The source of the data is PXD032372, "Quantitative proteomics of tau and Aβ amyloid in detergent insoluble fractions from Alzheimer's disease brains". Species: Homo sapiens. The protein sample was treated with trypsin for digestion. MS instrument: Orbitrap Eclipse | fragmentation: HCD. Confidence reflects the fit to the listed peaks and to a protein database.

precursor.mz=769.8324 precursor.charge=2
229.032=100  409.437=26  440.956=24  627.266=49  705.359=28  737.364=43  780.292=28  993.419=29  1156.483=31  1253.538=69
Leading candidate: DGLPYC[Carbamidomethyl]EADYHAK [fairly high, 90%]
PTMs: carbamidomethylation on C6 | Calculated mass: 1537.6507 Da | Error: -0.3 ppm | Bond coverage: 3 of 12 | Organism: Homo sapiens | Order not fixed by the main ion series: D1-L3, C6-K13
Assigned peaks:
993.419: y8
1156.483: y9 +Y
1253.538: y10 +P
627.266: y10++